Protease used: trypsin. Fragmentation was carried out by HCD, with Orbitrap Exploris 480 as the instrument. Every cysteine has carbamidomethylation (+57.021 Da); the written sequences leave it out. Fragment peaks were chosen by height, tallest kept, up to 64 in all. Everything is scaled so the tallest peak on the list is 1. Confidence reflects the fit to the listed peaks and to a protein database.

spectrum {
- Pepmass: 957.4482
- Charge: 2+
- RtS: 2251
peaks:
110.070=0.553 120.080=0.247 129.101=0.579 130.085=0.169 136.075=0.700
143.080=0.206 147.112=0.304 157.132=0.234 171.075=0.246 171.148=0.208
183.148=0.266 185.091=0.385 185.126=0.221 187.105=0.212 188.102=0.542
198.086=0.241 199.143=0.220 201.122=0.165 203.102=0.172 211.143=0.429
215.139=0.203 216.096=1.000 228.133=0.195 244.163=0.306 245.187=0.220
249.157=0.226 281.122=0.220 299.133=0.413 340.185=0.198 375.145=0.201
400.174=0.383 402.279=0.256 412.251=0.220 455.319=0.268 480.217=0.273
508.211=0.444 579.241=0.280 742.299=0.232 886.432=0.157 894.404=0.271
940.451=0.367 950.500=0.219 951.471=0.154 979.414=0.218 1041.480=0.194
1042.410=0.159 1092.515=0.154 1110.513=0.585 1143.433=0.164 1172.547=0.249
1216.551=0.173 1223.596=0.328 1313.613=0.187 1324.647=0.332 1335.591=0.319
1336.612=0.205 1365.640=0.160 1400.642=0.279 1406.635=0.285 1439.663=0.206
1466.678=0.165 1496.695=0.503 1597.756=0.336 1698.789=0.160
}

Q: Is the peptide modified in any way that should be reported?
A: Modifications to report: none.

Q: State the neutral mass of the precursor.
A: 1912.882 Da; that is (m/z − 1.00728) times 2.

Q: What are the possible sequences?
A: NTTTGDTLCDENHPIIL, very strong

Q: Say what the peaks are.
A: 245.187 = y2 | 455.319 = y4 | 950.500 = y8 | 1110.513 = y9 | 1223.596 = y10 | 1324.647 = y11 | 1439.663 = y12 | 1496.695 = y13 | 1597.756 = y14 | 1698.789 = y15 | 216.096 = b2 | 1092.515 = y9-H2O | 198.086 = b2-H2O | 299.133 = b3-H2O | 400.174 = b4-H2O | 188.102 = a2 | 110.070 = Imm-H

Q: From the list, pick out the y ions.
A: y2, y4, y8, y9, y10, y11, y12, y13, y14 and y15.